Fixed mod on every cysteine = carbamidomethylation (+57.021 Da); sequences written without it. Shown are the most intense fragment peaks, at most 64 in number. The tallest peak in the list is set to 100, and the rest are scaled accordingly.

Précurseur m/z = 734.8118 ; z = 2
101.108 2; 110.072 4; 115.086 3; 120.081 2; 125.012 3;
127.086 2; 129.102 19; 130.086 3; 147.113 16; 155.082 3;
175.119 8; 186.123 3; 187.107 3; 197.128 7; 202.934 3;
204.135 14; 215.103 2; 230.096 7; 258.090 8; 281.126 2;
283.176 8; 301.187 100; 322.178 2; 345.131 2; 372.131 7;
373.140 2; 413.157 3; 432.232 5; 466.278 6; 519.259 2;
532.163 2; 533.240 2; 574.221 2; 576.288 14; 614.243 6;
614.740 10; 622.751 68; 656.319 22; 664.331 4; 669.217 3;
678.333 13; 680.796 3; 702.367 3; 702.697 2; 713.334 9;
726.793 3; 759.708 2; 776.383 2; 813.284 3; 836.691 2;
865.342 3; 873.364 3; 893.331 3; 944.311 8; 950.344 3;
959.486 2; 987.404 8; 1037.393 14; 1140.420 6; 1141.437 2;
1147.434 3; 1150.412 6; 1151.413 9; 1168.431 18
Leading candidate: (-17.03)-QLPCNCHGSMPGK 99%
Modifications: cyclisation to pyroglutamate on the N-terminus
Monoisotopic mass: 1467.6057 Da
Matched intensity: 76%
Backbone bonds with an ion: 11 of 12
Observed mass: 1467.609 Da
Order taken from the database: Q1-L2
Fragment matches:
147.113 y1+ +K
204.135 y2+ +G
301.187 y3+ +P
432.232 y4+ +M
519.259 y5+ +S
576.288 y6+ +G
713.334 y7+ +H
873.364 y8+ +C
987.404 y9+ +N
1147.434 y10+ +C
574.221 y10++
622.751 y11++ +P
322.178 b3+ +(-17.03)-QLP
893.331 b7+
950.344 b8+ +G
1037.393 b9+ +S
1168.431 b10+ +M
129.102 y1-H2O+
130.086 y1-NH3+
186.123 y2-H2O+
187.107 y2-NH3+
283.176 y3-H2O+
614.243 y11-NH3++
1150.412 b10-H2O+
1151.413 b10-NH3+
197.128 a2+
865.342 a7+
127.086 int. PG-CO
155.082 int. PG
230.096 int. PC-CO
258.090 int. PC
372.131 int. PCN
413.157 int. HGSM
532.163 int. PCNC
669.217 int. PCNCH
101.108 imm(K)
110.072 imm(H)

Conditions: The biological material was derived from Homo sapiens. Recorded for this sample: strain: HEK293T; medium: DMEM with 10% fetal calf serum and 2 mM glutamine; method: Q Exactive, HCD, label-free. The protease here was trypsin. Fragmentation method: HCD.